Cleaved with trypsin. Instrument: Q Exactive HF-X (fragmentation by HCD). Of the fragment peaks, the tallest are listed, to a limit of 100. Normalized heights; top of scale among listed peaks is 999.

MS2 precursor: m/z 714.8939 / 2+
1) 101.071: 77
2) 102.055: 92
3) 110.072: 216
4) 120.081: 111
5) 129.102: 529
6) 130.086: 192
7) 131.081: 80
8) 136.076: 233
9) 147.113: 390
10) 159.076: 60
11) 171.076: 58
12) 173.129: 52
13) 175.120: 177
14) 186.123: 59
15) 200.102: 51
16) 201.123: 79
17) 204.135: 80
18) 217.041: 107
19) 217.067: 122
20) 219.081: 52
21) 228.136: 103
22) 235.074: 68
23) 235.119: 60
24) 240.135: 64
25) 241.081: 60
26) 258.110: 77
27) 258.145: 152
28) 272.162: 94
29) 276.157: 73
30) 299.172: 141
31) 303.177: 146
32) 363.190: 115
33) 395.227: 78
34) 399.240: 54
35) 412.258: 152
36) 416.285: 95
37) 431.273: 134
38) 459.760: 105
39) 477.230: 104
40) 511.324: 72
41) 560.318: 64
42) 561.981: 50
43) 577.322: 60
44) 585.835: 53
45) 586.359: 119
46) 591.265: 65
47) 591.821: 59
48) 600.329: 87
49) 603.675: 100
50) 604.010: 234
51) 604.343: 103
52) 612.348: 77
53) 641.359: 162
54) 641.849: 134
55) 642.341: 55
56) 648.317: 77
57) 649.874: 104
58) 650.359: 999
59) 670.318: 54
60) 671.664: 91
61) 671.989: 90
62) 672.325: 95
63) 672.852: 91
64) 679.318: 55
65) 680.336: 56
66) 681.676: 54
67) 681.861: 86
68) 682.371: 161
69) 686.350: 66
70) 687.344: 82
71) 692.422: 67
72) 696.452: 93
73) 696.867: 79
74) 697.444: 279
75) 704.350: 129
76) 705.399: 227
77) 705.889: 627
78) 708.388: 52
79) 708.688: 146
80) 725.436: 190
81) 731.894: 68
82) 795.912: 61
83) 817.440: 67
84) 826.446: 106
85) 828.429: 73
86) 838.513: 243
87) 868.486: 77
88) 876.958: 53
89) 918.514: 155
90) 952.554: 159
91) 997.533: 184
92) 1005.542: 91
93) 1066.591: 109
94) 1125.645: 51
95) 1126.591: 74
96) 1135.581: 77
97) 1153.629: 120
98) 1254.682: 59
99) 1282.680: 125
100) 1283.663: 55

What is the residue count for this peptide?
It has 12 residues.

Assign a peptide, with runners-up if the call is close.
ELRNVLLNNSEK, confident

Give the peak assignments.
- a(1), 102.055
- y(1)-H2O, 129.102
- y(1)-NH3, 130.086
- y(1), 147.113
- y(2)-H2O, 258.145
- y(2), 276.157
- y(3), 363.190
- b(3), 399.240
- y(4), 477.230
- b(10)²⁺, 577.322
- y(5), 591.265
- b(5), 612.348
- y(11)-H2O²⁺, 641.359
- b(11)²⁺, 641.849
- y(6)-H2O, 686.350
- y(6)-NH3, 687.344
- y(6), 704.350
- precursor-H2O²⁺, 705.889
- b(6), 725.436
- y(7), 817.440
- b(7), 838.513
- b(8), 952.554
- b(9), 1066.591
- a(10), 1125.645
- b(10), 1153.629
- a(11), 1254.682
- b(11), 1282.680

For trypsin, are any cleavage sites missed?
1 missed, following R3.

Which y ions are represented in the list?
y1, y2, y3, y4, y5, y6 and y7.

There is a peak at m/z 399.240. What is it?
Ion b(3) is the peak at m/z 399.240: the first 3 residues (ELR), charge 1+.